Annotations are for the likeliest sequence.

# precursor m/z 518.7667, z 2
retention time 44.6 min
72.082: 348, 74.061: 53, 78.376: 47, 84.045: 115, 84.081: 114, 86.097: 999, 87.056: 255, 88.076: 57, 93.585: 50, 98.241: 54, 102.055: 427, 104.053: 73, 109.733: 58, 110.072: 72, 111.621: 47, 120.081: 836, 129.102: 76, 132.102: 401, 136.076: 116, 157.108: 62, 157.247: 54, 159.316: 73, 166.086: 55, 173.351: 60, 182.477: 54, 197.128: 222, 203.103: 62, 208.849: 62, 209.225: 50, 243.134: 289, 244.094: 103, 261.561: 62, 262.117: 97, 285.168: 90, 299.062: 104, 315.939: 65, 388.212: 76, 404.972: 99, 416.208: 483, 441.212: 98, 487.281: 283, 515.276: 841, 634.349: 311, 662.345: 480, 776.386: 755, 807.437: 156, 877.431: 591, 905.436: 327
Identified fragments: {"132.102": "y_1 +I", "285.168": "b_2 +RQ", "416.208": "b_3 +M", "515.276": "b_4 +V", "662.345": "b_5 +F", "776.386": "b_6 +N", "905.436": "b_7 +E", "243.134": "y_2-H2O", "388.212": "a_3", "487.281": "a_4", "634.349": "a_5", "877.431": "a_7", "244.094": "internal-NE", "262.117": "internal-FN", "72.082": "imm(V)", "84.045": "imm(E-H2O)", "86.097": "imm(L/I)", "87.056": "imm(N)", "102.055": "imm(E)", "104.053": "imm(M)", "120.081": "imm(F)"}
Call: RQMVFNEI (99%)
PTMs: none
Precursor error: +1.6 ppm
Explained intensity: 80%
Bonds covered: 6 of 7
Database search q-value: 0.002
Protein: Pumilio homolog 2 (PUM2, Q8TB72)
Position in protein: 756-763

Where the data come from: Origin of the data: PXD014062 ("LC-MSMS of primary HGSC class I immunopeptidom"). Sample species: Homo sapiens. Tumor homogenized in CHAPS lysis buffer; MHC class I peptides immunoprecipitated with W6/32 antibody beads, dried; nano-LC C18 56-min gradient on Q Exactive HF, data-dependent top-20 MS/MS. Recorded for this sample: material: ovarian tumor tissue; clinical group: high-grade serous ovarian carcinoma; extract: MHC class I immunoprecipitated peptides (W6/32). No protease was added before measurement. The instrument in this experiment was Q Exactive HF.